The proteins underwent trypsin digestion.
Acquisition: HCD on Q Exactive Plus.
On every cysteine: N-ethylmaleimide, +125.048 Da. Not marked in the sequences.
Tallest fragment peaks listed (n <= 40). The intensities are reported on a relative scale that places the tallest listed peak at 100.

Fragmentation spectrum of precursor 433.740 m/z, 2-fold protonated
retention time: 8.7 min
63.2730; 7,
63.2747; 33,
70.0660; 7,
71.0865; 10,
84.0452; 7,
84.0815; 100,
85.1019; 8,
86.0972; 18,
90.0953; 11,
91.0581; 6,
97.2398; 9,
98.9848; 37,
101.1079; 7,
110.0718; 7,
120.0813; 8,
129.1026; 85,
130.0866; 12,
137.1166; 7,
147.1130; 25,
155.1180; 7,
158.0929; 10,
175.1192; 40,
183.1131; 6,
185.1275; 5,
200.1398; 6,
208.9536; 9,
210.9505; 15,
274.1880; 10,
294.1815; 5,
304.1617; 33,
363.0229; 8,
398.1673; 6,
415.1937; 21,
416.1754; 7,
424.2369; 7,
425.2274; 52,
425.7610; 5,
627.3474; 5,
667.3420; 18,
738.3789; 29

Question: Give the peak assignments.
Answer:
imm K-NH3	84.0815
y1-H2O	129.1026
prec-NH3²⁺	425.2274
y7	738.3789
y1	147.1130
y6	667.3420
y1-NH3	130.0866
imm F	120.0813
a1	101.1079
imm Q-NH3	84.0452
b2-NH3	183.1131
b2	200.1398
y2	294.1815

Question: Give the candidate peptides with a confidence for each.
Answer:
#1 KAGQTSFK 0.99

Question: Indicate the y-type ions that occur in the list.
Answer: y1, y2, y6 and y7.

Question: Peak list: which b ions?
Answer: b2.

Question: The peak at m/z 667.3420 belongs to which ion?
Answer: At m/z 667.3420 the ion is y6, which denotes the last 6 residues (GQTSFK), charge 1+.

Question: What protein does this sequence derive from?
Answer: Nuclear pore complex protein Nup75 (Nup75, A1YK02), residues 225 to 232 (not unique: other genes encoding it, 1).